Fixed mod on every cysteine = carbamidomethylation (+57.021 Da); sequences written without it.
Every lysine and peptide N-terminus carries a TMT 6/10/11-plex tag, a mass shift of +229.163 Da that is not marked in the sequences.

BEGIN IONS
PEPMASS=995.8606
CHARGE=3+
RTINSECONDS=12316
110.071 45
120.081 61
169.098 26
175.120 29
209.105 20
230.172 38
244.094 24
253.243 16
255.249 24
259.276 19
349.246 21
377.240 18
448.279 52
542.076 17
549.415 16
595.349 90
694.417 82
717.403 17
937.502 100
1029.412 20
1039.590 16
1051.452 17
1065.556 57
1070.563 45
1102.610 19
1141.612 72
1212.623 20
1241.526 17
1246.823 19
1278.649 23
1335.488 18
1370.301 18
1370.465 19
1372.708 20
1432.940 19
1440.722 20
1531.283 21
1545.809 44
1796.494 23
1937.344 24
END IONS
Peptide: FAFVQDQFVEPAVHAVYTYANALR, high, 99%
Theoretical neutral mass: 2984.5388 Da | Mass error: +7.1 ppm | Backbone bonds with an ion: 12 of 23 | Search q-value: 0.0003 | Protein match: Receptor ligand binding region domain-containing protein (MGAL_10B066562, A0A8B6ECP3)
Identified fragments: [(175.120, "y1"), (1070.563, "y9"), (1141.612, "y10"), (1278.649, "y11"), (1545.809, "y14"), (377.240, "b1"), (448.279, "b2"), (595.349, "b3"), (694.417, "b4"), (937.502, "b6"), (1065.556, "b7"), (1212.623, "b8"), (1440.722, "b10"), (349.246, "a1"), (169.098, "PA internal"), (209.105, "HA internal"), (244.094, "QD internal"), (110.071, "imm. H"), (120.081, "imm. F"), (230.172, "tag ion")]

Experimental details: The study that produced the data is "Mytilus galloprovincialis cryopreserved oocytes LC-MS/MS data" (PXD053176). The material is from Mytilus galloprovincialis. Experimental condition: material: oocytes; multiplexed conditions: seawater control, DMSO 1.5 M, ethylene glycol 1.5 M, each cryoprotectant with flash freezing or monitored slow freezing; fraction: 8. Proteins were subjected to digestion with trypsin. The experiment used LTQ Orbitrap Elite as its mass spectrometer.